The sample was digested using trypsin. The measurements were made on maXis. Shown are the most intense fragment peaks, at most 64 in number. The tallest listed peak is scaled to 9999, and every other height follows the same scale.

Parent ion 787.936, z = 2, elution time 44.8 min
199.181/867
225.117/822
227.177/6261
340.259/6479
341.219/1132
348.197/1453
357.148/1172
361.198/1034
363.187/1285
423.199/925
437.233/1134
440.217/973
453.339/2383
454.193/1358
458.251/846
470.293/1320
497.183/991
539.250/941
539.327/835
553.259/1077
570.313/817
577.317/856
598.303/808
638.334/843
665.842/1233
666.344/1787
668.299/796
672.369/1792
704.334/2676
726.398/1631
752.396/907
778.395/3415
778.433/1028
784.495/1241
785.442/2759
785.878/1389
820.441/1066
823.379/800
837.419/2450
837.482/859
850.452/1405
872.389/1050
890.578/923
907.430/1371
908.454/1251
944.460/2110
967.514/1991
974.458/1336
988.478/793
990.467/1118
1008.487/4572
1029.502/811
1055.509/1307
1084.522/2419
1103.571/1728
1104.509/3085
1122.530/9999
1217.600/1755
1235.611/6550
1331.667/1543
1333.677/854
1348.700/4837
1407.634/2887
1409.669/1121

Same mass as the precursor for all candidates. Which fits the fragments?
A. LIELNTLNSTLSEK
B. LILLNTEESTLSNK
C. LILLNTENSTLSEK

Option: C; peptide: LILLNTENSTLSEK.

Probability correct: 99%
Peak assignments: 199.18 is a2, 227.18 is b2, 340.26 is b3, 341.22 is int(LLN), 363.19 is y3, 453.34 is b4, 553.26 is y10-NH3²⁺, 577.32 is y5, 665.84 is y12-H2O²⁺, 666.34 is y12-NH3²⁺, 778.40 is y7, 907.43 is y8, 990.47 is y9-H2O, 1008.49 is y9, 1104.51 is y10-H2O, 1122.53 is y10, 1217.60 is y11-H2O, 1235.61 is y11, 1331.67 is y12-NH3, 1348.70 is y12